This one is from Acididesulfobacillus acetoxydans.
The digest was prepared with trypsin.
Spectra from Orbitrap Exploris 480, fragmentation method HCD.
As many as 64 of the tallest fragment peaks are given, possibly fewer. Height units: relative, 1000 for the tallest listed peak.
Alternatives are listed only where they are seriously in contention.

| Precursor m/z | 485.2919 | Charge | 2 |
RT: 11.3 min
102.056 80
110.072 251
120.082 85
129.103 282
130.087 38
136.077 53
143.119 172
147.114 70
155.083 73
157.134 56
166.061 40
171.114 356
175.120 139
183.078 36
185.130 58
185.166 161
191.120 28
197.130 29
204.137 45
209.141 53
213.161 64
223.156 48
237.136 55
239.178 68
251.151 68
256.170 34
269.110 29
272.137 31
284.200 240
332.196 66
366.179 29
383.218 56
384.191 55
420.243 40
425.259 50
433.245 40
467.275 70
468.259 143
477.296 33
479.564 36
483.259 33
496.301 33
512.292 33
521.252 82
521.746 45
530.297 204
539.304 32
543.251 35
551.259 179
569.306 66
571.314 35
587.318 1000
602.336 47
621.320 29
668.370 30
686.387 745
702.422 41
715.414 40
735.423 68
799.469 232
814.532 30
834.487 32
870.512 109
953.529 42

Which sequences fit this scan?
VAIVGPTGAGK - confident

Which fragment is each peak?
147.114 → y1
204.137 → y2
332.196 → y4
433.245 → y5
530.297 → y6
587.318 → y7
686.387 → y8
799.469 → y9
870.512 → y10
171.114 → b2
284.200 → b3
129.103 → y1-H2O
130.087 → y1-NH3
512.292 → y6-H2O
569.306 → y7-H2O
668.370 → y8-H2O
143.119 → a2
155.083 → internal-GP
157.134 → internal-AI-CO
185.130 → internal-AI
185.166 → internal-IV-CO
213.161 → internal-IV
384.191 → internal-PTGAG

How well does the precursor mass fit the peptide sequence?
The calculated m/z equals 485.2900; accordingly, the error equals +3.9 ppm.